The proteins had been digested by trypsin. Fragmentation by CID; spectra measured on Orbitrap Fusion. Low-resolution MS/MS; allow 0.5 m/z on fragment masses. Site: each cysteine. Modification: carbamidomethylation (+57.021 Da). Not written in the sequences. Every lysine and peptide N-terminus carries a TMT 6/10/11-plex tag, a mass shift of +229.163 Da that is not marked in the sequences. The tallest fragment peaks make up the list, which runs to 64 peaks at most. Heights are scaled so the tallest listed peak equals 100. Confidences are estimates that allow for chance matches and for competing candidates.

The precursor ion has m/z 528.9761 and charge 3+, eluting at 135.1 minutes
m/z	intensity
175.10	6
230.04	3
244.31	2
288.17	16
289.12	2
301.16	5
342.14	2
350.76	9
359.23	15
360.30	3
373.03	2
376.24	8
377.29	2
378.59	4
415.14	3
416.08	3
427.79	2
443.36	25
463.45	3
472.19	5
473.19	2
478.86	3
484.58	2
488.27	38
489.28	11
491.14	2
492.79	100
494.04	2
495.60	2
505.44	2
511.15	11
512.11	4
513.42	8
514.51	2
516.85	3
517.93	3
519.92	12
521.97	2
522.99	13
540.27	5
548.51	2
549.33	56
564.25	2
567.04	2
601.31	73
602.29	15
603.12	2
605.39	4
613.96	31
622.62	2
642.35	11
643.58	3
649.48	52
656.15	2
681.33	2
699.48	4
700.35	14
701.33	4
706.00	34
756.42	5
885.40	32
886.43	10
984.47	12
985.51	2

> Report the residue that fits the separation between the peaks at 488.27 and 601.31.
Difference 113.04, in line with leucine or isoleucine (L/I) (residue mass 113.08).

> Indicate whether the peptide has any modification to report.
Modifications to report: none.

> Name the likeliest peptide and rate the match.
GAELVDAVLDVVR - 0.99

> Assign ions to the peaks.
| m/z | ion |
|---|---|
| 492.79 | b8 2+ |
| 601.31 | y5 |
| 549.33 | b9 2+ |
| 649.48 | y12 2+ |
| 488.27 | y4 |
| 706.00 | b12 2+ |
| 885.40 | b7 |
| 613.96 | y11 2+ |
| 443.36 | b7 2+ |
| 602.29 | y5 M+1 |
| 700.35 | y6 |
| 522.99 | parent-H2O 3+ |
| 984.47 | b8 |
| 489.28 | y4 M+1 |
| 350.76 | y6 2+ |
| 175.10 | y1 |
| 540.27 | b9-H2O 2+ |
| 701.33 | y6 M+1 |
| 699.48 | b5 |
| 681.33 | b5-H2O |

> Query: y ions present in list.
y1, y4, y5, y6, y11 and y12.